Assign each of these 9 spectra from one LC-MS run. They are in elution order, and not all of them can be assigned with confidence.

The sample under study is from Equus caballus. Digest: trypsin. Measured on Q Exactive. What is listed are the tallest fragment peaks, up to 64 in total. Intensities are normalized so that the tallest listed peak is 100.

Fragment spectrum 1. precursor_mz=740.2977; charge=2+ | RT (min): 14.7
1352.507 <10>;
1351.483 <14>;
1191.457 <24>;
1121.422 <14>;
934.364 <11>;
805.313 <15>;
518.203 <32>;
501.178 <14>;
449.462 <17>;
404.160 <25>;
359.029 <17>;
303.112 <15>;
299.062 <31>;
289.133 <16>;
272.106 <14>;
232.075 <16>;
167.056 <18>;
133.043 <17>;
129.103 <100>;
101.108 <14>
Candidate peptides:
1. KC(cam)AADESAENC(cam)D(-h2o)K: 90%
Calculated mass: 1478.5766 Da
Bonds covered: 6 of 12
Neutral mass: 1478.581 Da
Assigned peaks:
1352.507 <10> "unassigned";
1351.483 <14> "y12";
1191.457 <24> "y11";
1121.422 <14> "unassigned";
934.364 <11> "y8";
805.313 <15> "y7";
518.203 <32> "y4";
501.178 <14> "y4-NH3";
449.462 <17> "unassigned";
404.160 <25> "y3";
359.029 <17> "unassigned";
303.112 <15> "int C(cam)AA";
299.062 <31> "unassigned";
289.133 <16> "b2";
272.106 <14> "b2-NH3";
232.075 <16> "int C(cam)A";
167.056 <18> "unassigned";
133.043 <17> "immonium C(cam)";
129.103 <100> "y1-H2O";
101.108 <14> "a1"

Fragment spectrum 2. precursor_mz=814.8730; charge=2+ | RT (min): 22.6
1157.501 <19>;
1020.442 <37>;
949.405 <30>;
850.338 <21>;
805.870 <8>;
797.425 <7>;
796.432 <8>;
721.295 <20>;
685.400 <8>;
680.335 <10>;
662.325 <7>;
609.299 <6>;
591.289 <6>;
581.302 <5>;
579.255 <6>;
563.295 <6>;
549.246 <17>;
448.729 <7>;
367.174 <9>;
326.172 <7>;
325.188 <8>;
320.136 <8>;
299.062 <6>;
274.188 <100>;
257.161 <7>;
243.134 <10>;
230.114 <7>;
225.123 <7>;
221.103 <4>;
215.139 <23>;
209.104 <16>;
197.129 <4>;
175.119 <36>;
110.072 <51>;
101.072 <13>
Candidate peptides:
1. Q(deam)LTQHAVEGDC(cam)DVR: 75%
2. QLTQ(deam)HAVEGDC(cam)DVR: 20%
Neutral mass: 1627.731 Da
Assigned peaks under the best match:
1157.501 <19> "y10";
1020.442 <37> "y9";
949.405 <30> "y8";
850.338 <21> "y7";
805.870 <8> "p-H2O^2+";
797.425 <7> "unassigned";
796.432 <8> "unassigned";
721.295 <20> "y6";
685.400 <8> "unassigned";
680.335 <10> "b6";
662.325 <7> "b6-H2O";
609.299 <6> "b5";
591.289 <6> "b5-H2O";
581.302 <5> "a5";
579.255 <6> "y10^2+";
563.295 <6> "unassigned";
549.246 <17> "y4";
448.729 <7> "unassigned";
367.174 <9> "int TQH";
326.172 <7> "b3-H2O";
325.188 <8> "unassigned";
320.136 <8> "unassigned";
299.062 <6> "unassigned";
274.188 <100> "y2";
257.161 <7> "y2-NH3";
243.134 <10> "b2";
230.114 <7> "int TQ";
225.123 <7> "b2-H2O";
221.103 <4> "unassigned";
215.139 <23> "a2";
209.104 <16> "int HA";
197.129 <4> "unassigned";
175.119 <36> "y1";
110.072 <51> "immonium H";
101.072 <13> "immonium Q"

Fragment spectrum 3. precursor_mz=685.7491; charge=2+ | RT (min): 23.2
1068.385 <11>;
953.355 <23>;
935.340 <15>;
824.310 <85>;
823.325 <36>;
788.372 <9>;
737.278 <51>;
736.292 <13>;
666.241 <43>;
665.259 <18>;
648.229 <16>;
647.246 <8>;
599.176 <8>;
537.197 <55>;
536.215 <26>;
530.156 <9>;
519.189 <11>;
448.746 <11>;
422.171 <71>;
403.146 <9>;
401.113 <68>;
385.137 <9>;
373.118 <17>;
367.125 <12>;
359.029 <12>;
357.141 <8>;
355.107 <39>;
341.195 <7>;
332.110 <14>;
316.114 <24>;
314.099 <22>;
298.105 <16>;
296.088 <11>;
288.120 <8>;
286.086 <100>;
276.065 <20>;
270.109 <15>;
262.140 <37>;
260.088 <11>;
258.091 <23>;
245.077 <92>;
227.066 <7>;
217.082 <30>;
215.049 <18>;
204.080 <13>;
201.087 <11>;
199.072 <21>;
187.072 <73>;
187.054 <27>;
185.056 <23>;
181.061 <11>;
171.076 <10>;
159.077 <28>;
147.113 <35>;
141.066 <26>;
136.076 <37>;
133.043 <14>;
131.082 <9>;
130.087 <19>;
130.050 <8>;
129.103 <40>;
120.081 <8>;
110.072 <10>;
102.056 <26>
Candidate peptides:
1. C(cam)AADESAEN(deam)C(cam)DK: 85%
Calculated mass: 1369.4762 Da
Bonds covered: 9 of 11
Neutral mass: 1369.484 Da
Assigned peaks:
1068.385 <11> "y9";
953.355 <23> "y8";
935.340 <15> "y8-H2O";
824.310 <85> "y7";
823.325 <36> "unassigned";
788.372 <9> "unassigned";
737.278 <51> "y6";
736.292 <13> "unassigned";
666.241 <43> "y5";
665.259 <18> "unassigned";
648.229 <16> "y5-H2O";
647.246 <8> "unassigned";
599.176 <8> "unassigned";
537.197 <55> "y4";
536.215 <26> "unassigned";
530.156 <9> "unassigned";
519.189 <11> "y4-H2O";
448.746 <11> "unassigned";
422.171 <71> "y3";
403.146 <9> "int ADES";
401.113 <68> "unassigned";
385.137 <9> "unassigned";
373.118 <17> "unassigned";
367.125 <12> "unassigned";
359.029 <12> "unassigned";
357.141 <8> "unassigned";
355.107 <39> "unassigned";
341.195 <7> "unassigned";
332.110 <14> "int DES";
316.114 <24> "int ADE";
314.099 <22> "int DES-H2O";
298.105 <16> "int ADE-H2O";
296.088 <11> "unassigned";
288.120 <8> "int ESA";
286.086 <100> "unassigned";
276.065 <20> "unassigned";
270.109 <15> "int ESA-H2O";
262.140 <37> "y2";
260.088 <11> "unassigned";
258.091 <23> "unassigned";
245.077 <92> "unassigned";
227.066 <7> "unassigned";
217.082 <30> "unassigned";
215.049 <18> "unassigned";
204.080 <13> "a2";
201.087 <11> "unassigned";
199.072 <21> "unassigned";
187.072 <73> "unassigned";
187.054 <27> "unassigned";
185.056 <23> "unassigned";
181.061 <11> "unassigned";
171.076 <10> "unassigned";
159.077 <28> "unassigned";
147.113 <35> "y1";
141.066 <26> "unassigned";
136.076 <37> "unassigned";
133.043 <14> "a1";
131.082 <9> "unassigned";
130.087 <19> "y1-NH3";
130.050 <8> "unassigned";
129.103 <40> "y1-H2O";
120.081 <8> "unassigned";
110.072 <10> "unassigned";
102.056 <26> "immonium E"

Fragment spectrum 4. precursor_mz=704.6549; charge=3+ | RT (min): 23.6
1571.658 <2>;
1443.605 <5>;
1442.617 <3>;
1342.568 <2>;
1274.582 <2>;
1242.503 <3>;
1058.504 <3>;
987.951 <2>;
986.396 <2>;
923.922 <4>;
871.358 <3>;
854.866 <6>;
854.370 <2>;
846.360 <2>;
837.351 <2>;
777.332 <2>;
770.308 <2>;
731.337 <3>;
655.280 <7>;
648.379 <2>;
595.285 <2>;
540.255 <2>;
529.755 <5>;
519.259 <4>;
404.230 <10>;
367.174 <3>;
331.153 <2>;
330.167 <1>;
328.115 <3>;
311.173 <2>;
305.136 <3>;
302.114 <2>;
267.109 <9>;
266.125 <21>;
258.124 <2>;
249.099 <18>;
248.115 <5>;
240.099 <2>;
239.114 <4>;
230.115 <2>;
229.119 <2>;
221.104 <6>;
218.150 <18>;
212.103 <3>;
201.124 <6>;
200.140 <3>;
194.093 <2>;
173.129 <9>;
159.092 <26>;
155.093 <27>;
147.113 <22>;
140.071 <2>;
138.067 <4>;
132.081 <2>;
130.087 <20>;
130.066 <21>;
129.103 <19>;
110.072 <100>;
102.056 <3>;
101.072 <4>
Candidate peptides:
1. HQTVEQN(deam)TDGRNPDDWAK: 70%
2. HQTVEQ(deam)NTDGRNPDDWAK: 30%
Neutral mass: 2110.943 Da
Assigned peaks under the best match:
1571.658 <2> "unassigned";
1443.605 <5> "unassigned";
1442.617 <3> "unassigned";
1342.568 <2> "unassigned";
1274.582 <2> "y11";
1242.503 <3> "unassigned";
1058.504 <3> "y9";
987.951 <2> "y17^2+";
986.396 <2> "unassigned";
923.922 <4> "y16^2+";
871.358 <3> "unassigned";
854.866 <6> "b15^2+";
854.370 <2> "unassigned";
846.360 <2> "unassigned";
837.351 <2> "unassigned";
777.332 <2> "unassigned";
770.308 <2> "unassigned";
731.337 <3> "y6";
655.280 <7> "unassigned";
648.379 <2> "unassigned";
595.285 <2> "b5";
540.255 <2> "unassigned";
529.755 <5> "y9^2+";
519.259 <4> "y4";
404.230 <10> "y3";
367.174 <3> "b3";
331.153 <2> "unassigned";
330.167 <1> "int TVE";
328.115 <3> "int PDD";
311.173 <2> "unassigned";
305.136 <3> "unassigned";
302.114 <2> "int DW";
267.109 <9> "unassigned";
266.125 <21> "b2";
258.124 <2> "int WA";
249.099 <18> "b2-NH3";
248.115 <5> "b2-H2O";
240.099 <2> "unassigned";
239.114 <4> "unassigned";
230.115 <2> "int QT";
229.119 <2> "int VE";
221.104 <6> "unassigned";
218.150 <18> "y2";
212.103 <3> "int NP";
201.124 <6> "y2-NH3";
200.140 <3> "y2-H2O";
194.093 <2> "unassigned";
173.129 <9> "unassigned";
159.092 <26> "immonium W";
155.093 <27> "unassigned";
147.113 <22> "y1";
140.071 <2> "unassigned";
138.067 <4> "unassigned";
132.081 <2> "unassigned";
130.087 <20> "y1-NH3";
130.066 <21> "unassigned";
129.103 <19> "y1-H2O";
110.072 <100> "immonium H";
102.056 <3> "immonium E";
101.072 <4> "immonium Q"

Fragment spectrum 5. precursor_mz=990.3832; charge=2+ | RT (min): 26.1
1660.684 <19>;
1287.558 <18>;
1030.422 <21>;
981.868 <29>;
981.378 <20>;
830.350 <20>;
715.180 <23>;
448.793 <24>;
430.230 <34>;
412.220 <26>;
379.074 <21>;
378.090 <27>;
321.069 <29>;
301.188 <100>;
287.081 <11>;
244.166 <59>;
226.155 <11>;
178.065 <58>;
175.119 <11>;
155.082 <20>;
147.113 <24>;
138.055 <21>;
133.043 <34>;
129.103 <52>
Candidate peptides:
1. C(cam)C(cam)GAEDKEAC(cam)FAEEGPK, carrying a sodium ion in place of a proton (+21.982 Da) at an undetermined site: 90%
Neutral mass: 1978.752 Da
Assigned peaks:
1660.684 <19> "unassigned";
1287.558 <18> "y11";
1030.422 <21> "y9";
981.868 <29> "p-NH3^2+";
981.378 <20> "p-H2O^2+";
830.350 <20> "y15^2+";
715.180 <23> "unassigned";
448.793 <24> "unassigned";
430.230 <34> "y4";
412.220 <26> "y4-H2O";
379.074 <21> "unassigned";
378.090 <27> "b3";
321.069 <29> "b2";
301.188 <100> "y3";
287.081 <11> "unassigned";
244.166 <59> "y2";
226.155 <11> "y2-H2O";
178.065 <58> "unassigned";
175.119 <11> "unassigned";
155.082 <20> "int GP";
147.113 <24> "y1";
138.055 <21> "unassigned";
133.043 <34> "a1";
129.103 <52> "y1-H2O"

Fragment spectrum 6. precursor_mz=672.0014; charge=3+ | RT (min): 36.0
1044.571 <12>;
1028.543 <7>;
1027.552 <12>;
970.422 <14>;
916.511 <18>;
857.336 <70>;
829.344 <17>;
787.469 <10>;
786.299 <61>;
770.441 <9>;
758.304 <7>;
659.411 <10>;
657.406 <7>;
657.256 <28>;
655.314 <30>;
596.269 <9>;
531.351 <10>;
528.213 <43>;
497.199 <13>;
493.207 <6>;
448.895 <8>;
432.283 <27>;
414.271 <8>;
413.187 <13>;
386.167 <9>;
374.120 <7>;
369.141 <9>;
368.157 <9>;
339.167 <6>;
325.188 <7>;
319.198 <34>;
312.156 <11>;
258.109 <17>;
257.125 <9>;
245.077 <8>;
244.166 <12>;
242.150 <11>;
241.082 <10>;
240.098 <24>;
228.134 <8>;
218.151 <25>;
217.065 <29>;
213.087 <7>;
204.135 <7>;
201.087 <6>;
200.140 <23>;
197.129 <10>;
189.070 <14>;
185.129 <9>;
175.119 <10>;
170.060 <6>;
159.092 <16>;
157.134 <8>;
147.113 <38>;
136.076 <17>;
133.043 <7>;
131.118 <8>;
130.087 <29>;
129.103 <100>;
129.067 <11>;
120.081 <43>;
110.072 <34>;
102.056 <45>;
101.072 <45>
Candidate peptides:
1. M(ox)S(-h2o)PVDEEALQEQQVLTAK: 65%
2. M(ox)SPVD(-h2o)EEALQEQQVLTAK: 20%
Neutral mass: 2012.982 Da
Assigned peaks under the best match:
1044.571 <12> "y9";
1028.543 <7> "unassigned";
1027.552 <12> "y9-NH3";
970.422 <14> "b9";
916.511 <18> "y8";
857.336 <70> "b8";
829.344 <17> "a8";
787.469 <10> "y7";
786.299 <61> "b7";
770.441 <9> "y7-NH3";
758.304 <7> "a7";
659.411 <10> "y6";
657.406 <7> "unassigned";
657.256 <28> "b6";
655.314 <30> "unassigned";
596.269 <9> "unassigned";
531.351 <10> "y5";
528.213 <43> "b5";
497.199 <13> "unassigned";
493.207 <6> "unassigned";
448.895 <8> "unassigned";
432.283 <27> "y4";
414.271 <8> "y4-H2O";
413.187 <13> "b4";
386.167 <9> "int QEQ";
374.120 <7> "int DEE";
369.141 <9> "unassigned";
368.157 <9> "int QEQ-H2O";
339.167 <6> "unassigned";
325.188 <7> "unassigned";
319.198 <34> "y3";
312.156 <11> "int PVD";
258.109 <17> "int QE";
257.125 <9> "int QQ";
245.077 <8> "int DE";
244.166 <12> "unassigned";
242.150 <11> "int LQ";
241.082 <10> "unassigned";
240.098 <24> "int QE-H2O";
228.134 <8> "int QV";
218.151 <25> "y2";
217.065 <29> "b2";
213.087 <7> "unassigned";
204.135 <7> "unassigned";
201.087 <6> "int EA";
200.140 <23> "y2-H2O";
197.129 <10> "int PV";
189.070 <14> "a2";
185.129 <9> "int AL";
175.119 <10> "unassigned";
170.060 <6> "unassigned";
159.092 <16> "unassigned";
157.134 <8> "int AL-CO";
147.113 <38> "y1";
136.076 <17> "unassigned";
133.043 <7> "unassigned";
131.118 <8> "unassigned";
130.087 <29> "y1-NH3";
129.103 <100> "y1-H2O";
129.067 <11> "unassigned";
120.081 <43> "unassigned";
110.072 <34> "unassigned";
102.056 <45> "immonium E";
101.072 <45> "immonium Q"

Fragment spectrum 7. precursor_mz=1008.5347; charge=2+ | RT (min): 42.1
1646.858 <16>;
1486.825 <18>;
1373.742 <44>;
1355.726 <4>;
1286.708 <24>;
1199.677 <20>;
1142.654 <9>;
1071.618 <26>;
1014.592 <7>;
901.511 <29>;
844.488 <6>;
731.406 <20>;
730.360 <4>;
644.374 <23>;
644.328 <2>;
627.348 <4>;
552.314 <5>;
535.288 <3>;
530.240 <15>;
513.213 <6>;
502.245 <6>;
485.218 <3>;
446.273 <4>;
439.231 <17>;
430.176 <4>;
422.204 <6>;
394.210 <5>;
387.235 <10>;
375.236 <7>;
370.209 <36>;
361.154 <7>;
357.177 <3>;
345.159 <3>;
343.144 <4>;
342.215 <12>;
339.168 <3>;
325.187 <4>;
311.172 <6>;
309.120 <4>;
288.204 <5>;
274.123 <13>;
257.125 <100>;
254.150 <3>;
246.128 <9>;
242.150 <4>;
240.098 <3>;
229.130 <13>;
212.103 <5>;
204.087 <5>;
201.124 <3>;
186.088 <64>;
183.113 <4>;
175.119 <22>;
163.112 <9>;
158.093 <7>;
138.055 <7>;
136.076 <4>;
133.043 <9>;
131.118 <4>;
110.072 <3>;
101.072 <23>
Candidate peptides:
1. (cam)-AGALC(cam)LSSGAGLGLSPTASLR: 75%
Neutral mass: 2015.055 Da
Assigned peaks:
1646.858 <16> "y17";
1486.825 <18> "y16";
1373.742 <44> "y15";
1355.726 <4> "y15-H2O";
1286.708 <24> "y14";
1199.677 <20> "y13";
1142.654 <9> "y12";
1071.618 <26> "y11";
1014.592 <7> "y10";
901.511 <29> "y9";
844.488 <6> "y8";
731.406 <20> "y7";
730.360 <4> "b7";
644.374 <23> "y6";
644.328 <2> "unassigned";
627.348 <4> "y6-NH3";
552.314 <5> "unassigned";
535.288 <3> "unassigned";
530.240 <15> "b5";
513.213 <6> "unassigned";
502.245 <6> "a5";
485.218 <3> "unassigned";
446.273 <4> "y4";
439.231 <17> "unassigned";
430.176 <4> "unassigned";
422.204 <6> "unassigned";
394.210 <5> "unassigned";
387.235 <10> "unassigned";
375.236 <7> "y3";
370.209 <36> "b4";
361.154 <7> "int C(cam)LS";
357.177 <3> "int SPTA";
345.159 <3> "int ALC(cam)";
343.144 <4> "int C(cam)LS-H2O";
342.215 <12> "a4";
339.168 <3> "unassigned";
325.187 <4> "unassigned";
311.172 <6> "unassigned";
309.120 <4> "unassigned";
288.204 <5> "y2";
274.123 <13> "int LC(cam)";
257.125 <100> "b3";
254.150 <3> "unassigned";
246.128 <9> "int LC(cam)-CO";
242.150 <4> "int GAL";
240.098 <3> "unassigned";
229.130 <13> "a3";
212.103 <5> "unassigned";
204.087 <5> "unassigned";
201.124 <3> "int LS";
186.088 <64> "b2";
183.113 <4> "int LS-H2O";
175.119 <22> "y1";
163.112 <9> "unassigned";
158.093 <7> "a2";
138.055 <7> "unassigned";
136.076 <4> "unassigned";
133.043 <9> "immonium C(cam)";
131.118 <4> "unassigned";
110.072 <3> "unassigned";
101.072 <23> "a1"

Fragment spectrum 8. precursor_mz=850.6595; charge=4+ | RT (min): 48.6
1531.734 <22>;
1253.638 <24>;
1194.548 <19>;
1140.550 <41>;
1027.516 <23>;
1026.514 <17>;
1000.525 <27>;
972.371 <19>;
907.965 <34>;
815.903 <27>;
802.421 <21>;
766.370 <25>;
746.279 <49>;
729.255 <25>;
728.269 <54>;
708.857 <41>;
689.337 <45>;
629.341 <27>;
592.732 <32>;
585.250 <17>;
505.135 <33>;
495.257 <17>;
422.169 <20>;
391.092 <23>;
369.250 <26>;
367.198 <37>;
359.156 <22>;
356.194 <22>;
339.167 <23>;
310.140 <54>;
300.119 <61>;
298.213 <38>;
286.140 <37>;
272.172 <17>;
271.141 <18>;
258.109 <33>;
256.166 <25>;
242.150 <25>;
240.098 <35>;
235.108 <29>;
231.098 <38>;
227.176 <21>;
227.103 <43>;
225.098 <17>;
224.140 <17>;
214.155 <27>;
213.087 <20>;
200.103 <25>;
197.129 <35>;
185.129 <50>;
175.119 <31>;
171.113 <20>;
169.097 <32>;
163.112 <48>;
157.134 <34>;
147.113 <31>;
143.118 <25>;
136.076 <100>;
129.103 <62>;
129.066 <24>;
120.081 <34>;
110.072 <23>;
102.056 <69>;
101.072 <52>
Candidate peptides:
1. QLNC(cam)DDPETEQAALLAVDYINSHIH(cam)QGYK: 90%
Calculated mass: 3398.5837 Da
Bonds covered: 16 of 28
Neutral mass: 3398.609 Da
Assigned peaks:
1531.734 <22> "y12";
1253.638 <24> "y10";
1194.548 <19> "unassigned";
1140.550 <41> "y9";
1027.516 <23> "unassigned";
1026.514 <17> "y8";
1000.525 <27> "unassigned";
972.371 <19> "b8";
907.965 <34> "y15^2+";
815.903 <27> "y13^2+";
802.421 <21> "y6";
766.370 <25> "y12^2+";
746.279 <49> "b6";
729.255 <25> "b6-NH3";
728.269 <54> "b6-H2O";
708.857 <41> "y11^2+";
689.337 <45> "y5";
629.341 <27> "unassigned";
592.732 <32> "unassigned";
585.250 <17> "int PETEQ";
505.135 <33> "int NC(cam)DD";
495.257 <17> "y4";
422.169 <20> "unassigned";
391.092 <23> "int C(cam)DD";
369.250 <26> "int AALL";
367.198 <37> "y3";
359.156 <22> "int TEQ";
356.194 <22> "b3";
339.167 <23> "b3-NH3";
310.140 <54> "unassigned";
300.119 <61> "unassigned";
298.213 <38> "int ALL";
286.140 <37> "int AVD";
272.172 <17> "unassigned";
271.141 <18> "int QAA";
258.109 <33> "unassigned";
256.166 <25> "int AAL";
242.150 <25> "b2";
240.098 <35> "unassigned";
235.108 <29> "unassigned";
231.098 <38> "unassigned";
227.176 <21> "unassigned";
227.103 <43> "unassigned";
225.098 <17> "unassigned";
224.140 <17> "b2-H2O";
214.155 <27> "a2";
213.087 <20> "unassigned";
200.103 <25> "unassigned";
197.129 <35> "unassigned";
185.129 <50> "unassigned";
175.119 <31> "unassigned";
171.113 <20> "unassigned";
169.097 <32> "unassigned";
163.112 <48> "unassigned";
157.134 <34> "unassigned";
147.113 <31> "y1";
143.118 <25> "unassigned";
136.076 <100> "immonium Y";
129.103 <62> "y1-H2O";
129.066 <24> "unassigned";
120.081 <34> "unassigned";
110.072 <23> "immonium H";
102.056 <69> "immonium E";
101.072 <52> "a1"

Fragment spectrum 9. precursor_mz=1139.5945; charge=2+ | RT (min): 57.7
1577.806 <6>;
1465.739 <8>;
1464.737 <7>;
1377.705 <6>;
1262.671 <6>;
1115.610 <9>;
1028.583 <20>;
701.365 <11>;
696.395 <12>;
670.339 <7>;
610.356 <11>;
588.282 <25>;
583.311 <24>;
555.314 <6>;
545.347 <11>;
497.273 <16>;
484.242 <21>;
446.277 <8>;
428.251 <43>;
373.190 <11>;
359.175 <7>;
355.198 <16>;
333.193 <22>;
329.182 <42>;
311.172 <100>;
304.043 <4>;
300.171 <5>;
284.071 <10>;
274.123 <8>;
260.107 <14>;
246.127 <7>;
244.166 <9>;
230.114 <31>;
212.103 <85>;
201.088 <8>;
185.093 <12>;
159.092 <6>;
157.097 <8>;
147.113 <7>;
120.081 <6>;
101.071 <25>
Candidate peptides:
1. (cam)-ATVVC(cam)LISDFSPSGLEVIWK: 75%
Neutral mass: 2277.174 Da
Assigned peaks:
1577.806 <6> "unassigned";
1465.739 <8> "y13 13C";
1464.737 <7> "y13";
1377.705 <6> "y12";
1262.671 <6> "y11";
1115.610 <9> "y10";
1028.583 <20> "y9";
701.365 <11> "b6";
696.395 <12> "unassigned";
670.339 <7> "unassigned";
610.356 <11> "unassigned";
588.282 <25> "b5";
583.311 <24> "int PSGLEV";
555.314 <6> "unassigned";
545.347 <11> "y4";
497.273 <16> "unassigned";
484.242 <21> "int PSGLE";
446.277 <8> "y3";
428.251 <43> "b4";
373.190 <11> "int VC(cam)L";
359.175 <7> "int VVC(cam)";
355.198 <16> "int PSGL";
333.193 <22> "y2";
329.182 <42> "b3";
311.172 <100> "b3-H2O";
304.043 <4> "unassigned";
300.171 <5> "int IW";
284.071 <10> "unassigned";
274.123 <8> "int C(cam)L";
260.107 <14> "int VC(cam)";
246.127 <7> "int C(cam)L-CO";
244.166 <9> "unassigned";
230.114 <31> "b2";
212.103 <85> "b2-H2O";
201.088 <8> "unassigned";
185.093 <12> "int SP";
159.092 <6> "immonium W";
157.097 <8> "int SP-CO";
147.113 <7> "y1";
120.081 <6> "immonium F";
101.071 <25> "a1"